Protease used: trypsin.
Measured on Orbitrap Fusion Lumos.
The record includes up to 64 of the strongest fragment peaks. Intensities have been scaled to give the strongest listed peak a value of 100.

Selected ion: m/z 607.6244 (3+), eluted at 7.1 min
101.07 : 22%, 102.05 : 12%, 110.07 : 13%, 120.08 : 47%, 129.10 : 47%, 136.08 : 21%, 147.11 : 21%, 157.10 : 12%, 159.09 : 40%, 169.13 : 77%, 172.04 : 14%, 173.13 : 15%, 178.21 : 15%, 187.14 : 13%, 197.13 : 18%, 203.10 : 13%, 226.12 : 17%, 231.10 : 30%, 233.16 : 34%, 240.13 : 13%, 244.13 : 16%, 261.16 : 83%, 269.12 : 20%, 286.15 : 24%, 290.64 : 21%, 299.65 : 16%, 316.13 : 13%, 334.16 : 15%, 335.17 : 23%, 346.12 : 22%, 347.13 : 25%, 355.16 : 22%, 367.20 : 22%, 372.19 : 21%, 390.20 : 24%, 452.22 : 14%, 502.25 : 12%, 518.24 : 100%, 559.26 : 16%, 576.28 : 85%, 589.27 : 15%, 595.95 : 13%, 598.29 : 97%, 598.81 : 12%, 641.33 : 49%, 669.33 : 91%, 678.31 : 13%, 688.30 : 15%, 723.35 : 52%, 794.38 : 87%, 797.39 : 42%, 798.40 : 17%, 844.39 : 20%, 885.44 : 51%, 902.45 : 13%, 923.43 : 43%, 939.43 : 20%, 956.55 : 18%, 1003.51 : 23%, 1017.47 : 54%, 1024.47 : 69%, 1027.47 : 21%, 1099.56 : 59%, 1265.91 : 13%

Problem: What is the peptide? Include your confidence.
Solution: {"ERPSQAQTEAFWENK": "99%"}

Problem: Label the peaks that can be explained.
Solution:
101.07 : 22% imm Q, 102.05 : 12% a1+, 110.07 : 13% ?, 120.08 : 47% imm F, 129.10 : 47% y1-H2O+, 136.08 : 21% ?, 147.11 : 21% y1+, 157.10 : 12% ?, 159.09 : 40% imm W, 169.13 : 77% ?, 172.04 : 14% ?, 173.13 : 15% ?, 178.21 : 15% ?, 187.14 : 13% ?, 197.13 : 18% ?, 203.10 : 13% int TE-CO, 226.12 : 17% ?, 231.10 : 30% int TE, 233.16 : 34% ?, 240.13 : 13% ?, 244.13 : 16% y2-NH3+, 261.16 : 83% y2+, 269.12 : 20% b2-NH3+, 286.15 : 24% b2+, 290.64 : 21% b5-H2O++, 299.65 : 16% b5++, 316.13 : 13% int WE, 334.16 : 15% int FW, 335.17 : 23% b6++, 346.12 : 22% ?, 347.13 : 25% ?, 355.16 : 22% ?, 367.20 : 22% ?, 372.19 : 21% y3-H2O+, 390.20 : 24% y3+, 452.22 : 14% b4-H2O+, 502.25 : 12% ?, 518.24 : 100% ?, 559.26 : 16% ?, 576.28 : 85% y4+, 589.27 : 15% ?, 595.95 : 13% ?, 598.29 : 97% b5+, 598.81 : 12% ?, 641.33 : 49% ?, 669.33 : 91% b6+, 678.31 : 13% ?, 688.30 : 15% ?, 723.35 : 52% y5+, 794.38 : 87% y6+, 797.39 : 42% b7+, 798.40 : 17% ?, 844.39 : 20% ?, 885.44 : 51% ?, 902.45 : 13% ?, 923.43 : 43% y7+, 939.43 : 20% ?, 956.55 : 18% ?, 1003.51 : 23% ?, 1017.47 : 54% ?, 1024.47 : 69% y8+, 1027.47 : 21% b9+, 1099.56 : 59% ?, 1265.91 : 13% ?

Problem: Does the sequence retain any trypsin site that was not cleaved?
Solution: It has none.

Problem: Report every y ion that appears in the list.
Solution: y1, y2, y3, y4, y5, y6, y7 and y8.

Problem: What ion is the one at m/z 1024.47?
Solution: The annotation at m/z 1024.47 is y8+, which stands for the last 8 residues (TEAFWENK), charge 1+.

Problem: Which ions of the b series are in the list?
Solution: b2, b5, b6, b7 and b9.